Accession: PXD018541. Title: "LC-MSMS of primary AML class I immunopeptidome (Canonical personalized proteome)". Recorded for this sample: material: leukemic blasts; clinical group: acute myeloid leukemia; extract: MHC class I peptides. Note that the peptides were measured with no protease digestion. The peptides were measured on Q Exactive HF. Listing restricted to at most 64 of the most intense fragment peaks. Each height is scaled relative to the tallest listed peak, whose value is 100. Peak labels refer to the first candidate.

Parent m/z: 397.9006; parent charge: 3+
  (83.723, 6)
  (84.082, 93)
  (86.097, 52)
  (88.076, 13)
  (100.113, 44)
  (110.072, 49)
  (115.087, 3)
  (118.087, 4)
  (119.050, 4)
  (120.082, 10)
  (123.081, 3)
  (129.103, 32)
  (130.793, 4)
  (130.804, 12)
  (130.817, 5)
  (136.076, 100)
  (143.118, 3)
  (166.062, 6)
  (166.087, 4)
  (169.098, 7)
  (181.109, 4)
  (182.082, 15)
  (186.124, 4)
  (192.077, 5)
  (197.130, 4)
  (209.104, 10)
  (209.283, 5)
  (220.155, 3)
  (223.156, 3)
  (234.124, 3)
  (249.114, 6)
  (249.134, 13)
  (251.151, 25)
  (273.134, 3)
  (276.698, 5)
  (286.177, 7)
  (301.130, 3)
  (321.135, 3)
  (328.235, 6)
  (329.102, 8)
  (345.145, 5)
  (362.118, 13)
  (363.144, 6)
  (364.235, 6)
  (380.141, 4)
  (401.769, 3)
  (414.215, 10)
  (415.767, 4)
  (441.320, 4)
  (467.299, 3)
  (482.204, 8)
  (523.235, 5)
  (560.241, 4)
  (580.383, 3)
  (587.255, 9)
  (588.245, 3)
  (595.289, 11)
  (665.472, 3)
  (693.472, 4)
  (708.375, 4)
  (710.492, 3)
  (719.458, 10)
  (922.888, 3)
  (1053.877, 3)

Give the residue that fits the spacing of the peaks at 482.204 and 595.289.
A gap of 113.085 fits leucine or isoleucine (L/I), residue mass 113.084.

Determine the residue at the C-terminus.
Tyrosine, symbol Y.

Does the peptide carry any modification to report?
None to report.

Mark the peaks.
mz,ion
84.082,imm(K-17)
86.097,imm(L/I)
110.072,imm(H)
136.076,imm(Y)
169.098,b2-17
182.082,y1
186.124,b2
345.145,y2
364.235,internal ILH
414.215,internal LHY
415.767,b8-17(2+)
467.299,b5-17
482.204,y3
580.383,b6-17
595.289,y4
693.472,b7-17
708.375,y5
710.492,b7

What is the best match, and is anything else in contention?
KGKGLILHYY
Chance of being right: 99%

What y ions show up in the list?
y1, y2, y3, y4 and y5.

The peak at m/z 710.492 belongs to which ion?
What appears at m/z 710.492 is b7, namely the first 7 residues (KGKGLIL), charge 1+.